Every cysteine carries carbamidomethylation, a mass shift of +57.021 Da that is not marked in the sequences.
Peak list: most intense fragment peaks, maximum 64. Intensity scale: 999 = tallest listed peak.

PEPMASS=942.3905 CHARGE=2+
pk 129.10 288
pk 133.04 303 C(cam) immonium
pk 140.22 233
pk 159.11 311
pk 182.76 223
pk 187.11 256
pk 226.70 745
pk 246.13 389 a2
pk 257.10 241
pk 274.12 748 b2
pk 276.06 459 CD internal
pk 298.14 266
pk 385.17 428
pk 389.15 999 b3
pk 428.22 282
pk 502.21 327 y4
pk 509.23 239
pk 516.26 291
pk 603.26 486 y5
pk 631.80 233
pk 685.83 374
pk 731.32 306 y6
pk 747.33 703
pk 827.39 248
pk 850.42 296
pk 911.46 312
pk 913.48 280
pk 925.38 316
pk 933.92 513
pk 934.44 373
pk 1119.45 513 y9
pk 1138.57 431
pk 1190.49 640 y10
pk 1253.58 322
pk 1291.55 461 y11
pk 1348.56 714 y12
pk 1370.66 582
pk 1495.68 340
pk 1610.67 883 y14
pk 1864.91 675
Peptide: ICDFGTACDIQTHMTN - confident
Formula: C76H118N22O28S3 | Precursor error: +0.9 ppm | Share of listed intensity explained: 42% | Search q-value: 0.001 | Measured neutral mass: 1882.766 Da | Peptide ends: one end was not made by the enzyme | Order taken from the database: I1-C2, C8-I10, H13-N16

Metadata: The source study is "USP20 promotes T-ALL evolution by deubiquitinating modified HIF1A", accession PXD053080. The sample was taken from Homo sapiens. Recorded for this sample: material: cell lysate immunoprecipitate; genotype: USP20-Flag overexpression; treatment: control IgG pull-down. The protease used was trypsin. Tandem mass spectra were obtained on Orbitrap Exploris 480. Processing: isotope clusters collapsed and converted to charge 1; other peaks left as measured.